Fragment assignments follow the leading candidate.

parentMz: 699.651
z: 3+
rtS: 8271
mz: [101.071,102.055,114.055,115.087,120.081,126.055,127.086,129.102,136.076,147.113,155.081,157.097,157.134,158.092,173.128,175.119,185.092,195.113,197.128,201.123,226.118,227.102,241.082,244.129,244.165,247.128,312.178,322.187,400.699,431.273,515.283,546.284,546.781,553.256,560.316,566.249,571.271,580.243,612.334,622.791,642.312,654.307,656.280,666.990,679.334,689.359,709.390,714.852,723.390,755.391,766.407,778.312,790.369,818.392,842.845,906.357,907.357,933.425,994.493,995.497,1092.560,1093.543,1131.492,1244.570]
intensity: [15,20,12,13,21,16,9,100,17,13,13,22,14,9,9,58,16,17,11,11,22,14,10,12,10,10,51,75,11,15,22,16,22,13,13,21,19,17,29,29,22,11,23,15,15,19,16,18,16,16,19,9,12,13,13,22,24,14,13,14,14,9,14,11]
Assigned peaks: 175.119 y1 +R, 431.273 y3 +QK, 560.316 y4 +E, 689.359 y5 +E, 818.392 y6 +E, 933.425 y7 +D, 114.055 b1 +[+42.0106]-A, 571.271 b5, 642.312 b6 +A, 755.391 b7 +I, 158.092 y1-NH3, 400.699 y6-H2O 2+, 1131.492 y9-H3PO4, 566.249 y9-H3PO4 2+, 1244.570 y10-H3PO4, 622.791 y10-H3PO4 2+, 679.334 y11-H3PO4 2+, 714.852 y12-H3PO4 2+, 553.256 b5-H2O, 666.990 parent-H3PO4 3+, 101.071 imm. Q, 102.055 imm. E
Rank 1: [+42.0106]-ADDKVAILT[+79.9663]DDEEEQKR
Probability correct: 99%
Other possibilities: none
Intensity explained: 32%
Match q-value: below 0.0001
Taxon: Homo sapiens
Measured neutral mass: 2095.931 Da
Stretches of unproven order: D2-V5, L8-D10, Q15-K16

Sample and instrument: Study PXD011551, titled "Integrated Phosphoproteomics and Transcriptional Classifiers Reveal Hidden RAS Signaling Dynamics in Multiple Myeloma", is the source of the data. Organism of origin: Homo sapiens. The sample: health: multiple myeloma; strain: AMO-1; extract: phosphopeptide enrichment (Fe3+-IMAC). Peptides were generated by digestion with trypsin. For these measurements the instrument was Q Exactive Plus and fragmentation was done by HCD.